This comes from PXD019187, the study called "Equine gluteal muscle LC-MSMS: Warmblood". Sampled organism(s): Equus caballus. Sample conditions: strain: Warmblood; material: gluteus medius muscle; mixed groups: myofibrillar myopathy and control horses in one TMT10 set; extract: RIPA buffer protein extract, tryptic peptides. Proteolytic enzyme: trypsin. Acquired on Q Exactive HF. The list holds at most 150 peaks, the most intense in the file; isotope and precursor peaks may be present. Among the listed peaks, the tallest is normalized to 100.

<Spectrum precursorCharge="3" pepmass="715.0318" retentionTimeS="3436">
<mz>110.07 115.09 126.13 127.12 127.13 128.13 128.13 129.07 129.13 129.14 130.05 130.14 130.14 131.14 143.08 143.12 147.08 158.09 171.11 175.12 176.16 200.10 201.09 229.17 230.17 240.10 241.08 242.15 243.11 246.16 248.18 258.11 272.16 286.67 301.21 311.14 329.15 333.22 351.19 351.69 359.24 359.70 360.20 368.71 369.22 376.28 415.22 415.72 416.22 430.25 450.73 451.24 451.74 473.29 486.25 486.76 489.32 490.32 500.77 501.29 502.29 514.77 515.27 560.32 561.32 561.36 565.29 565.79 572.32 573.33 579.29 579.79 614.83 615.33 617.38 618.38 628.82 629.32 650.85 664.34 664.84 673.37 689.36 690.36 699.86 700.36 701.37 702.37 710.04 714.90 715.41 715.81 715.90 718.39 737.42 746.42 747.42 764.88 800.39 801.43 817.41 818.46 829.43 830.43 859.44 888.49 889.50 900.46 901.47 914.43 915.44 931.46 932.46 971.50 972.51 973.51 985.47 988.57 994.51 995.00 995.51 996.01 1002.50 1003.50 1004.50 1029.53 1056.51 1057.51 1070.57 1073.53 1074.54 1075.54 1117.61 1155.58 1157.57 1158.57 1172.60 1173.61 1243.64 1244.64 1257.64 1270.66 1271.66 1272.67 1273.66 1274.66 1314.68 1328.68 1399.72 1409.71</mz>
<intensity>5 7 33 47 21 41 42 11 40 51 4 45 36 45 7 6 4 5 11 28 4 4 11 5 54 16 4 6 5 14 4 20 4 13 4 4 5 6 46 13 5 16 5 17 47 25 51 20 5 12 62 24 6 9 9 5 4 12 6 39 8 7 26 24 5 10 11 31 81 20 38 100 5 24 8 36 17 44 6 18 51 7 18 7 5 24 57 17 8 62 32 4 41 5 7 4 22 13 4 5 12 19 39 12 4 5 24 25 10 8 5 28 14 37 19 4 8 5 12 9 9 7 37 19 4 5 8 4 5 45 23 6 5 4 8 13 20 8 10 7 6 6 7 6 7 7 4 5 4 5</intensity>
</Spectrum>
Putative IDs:
1. [+229.1629]-AEAAEQAAVAANQESNIAR (prob. 99%)
Modifications: a TMT 6/10/11-plex tag on the N-terminus; Formula: C85[13C]4H148N27[15N]O33; Calculated monoisotopic mass: 2142.0868 Da; Error: -6.2 ppm; From protein: Junctophilin (JPH2, F6YGX0); Measured neutral mass: 2142.074 Da
Marked peaks:
  126.13 tag reporter
  127.12 tag reporter
  127.13 tag reporter
  128.13 tag reporter
  128.13 tag reporter
  129.13 tag reporter
  129.14 tag reporter
  130.14 tag reporter
  130.14 tag reporter
  131.14 tag reporter
  158.09 y1-NH3+
  175.12 y1+
  230.17 cleaved tag
  242.15 int. AAV
  246.16 y2+
  301.21 b1+
  311.14 int. AEQ-H2O
  329.15 int. AEQ
  359.24 y3+
  430.25 b2+
  473.29 y4+
  501.29 b3+
  502.29 b3+ M+1
  560.32 y5+
  561.32 y5+ M+1
  572.32 b4+
  573.33 b4+ M+1
  673.37 a5+
  689.36 y6+
  690.36 y6+ M+1
  701.37 b5+
  702.37 b5+ M+1
  800.39 y7-NH3+
  801.43 a6+
  817.41 y7+
  829.43 b6+
  830.43 b6+ M+1
  900.46 b7+
  901.47 b7+ M+1
  914.43 y8-NH3+
  915.44 y8-NH3+ M+1
  931.46 y8+
  932.46 y8+ M+1
  971.50 b8+
  972.51 b8+ M+1
  973.51 b8+ M+2
  985.47 y9-NH3+
  1002.50 y9+
  1003.50 y9+ M+1
  1004.50 y9+ M+2
  1056.51 y10-NH3+
  1057.51 y10-NH3+ M+1
  1070.57 b9+
  1073.53 y10+
  1074.54 y10+ M+1
  1075.54 y10+ M+2
  1155.58 y11-NH3+
  1172.60 y11+
  1173.61 y11+ M+1
  1243.64 y12+
  1244.64 y12+ M+1
  1314.68 y13+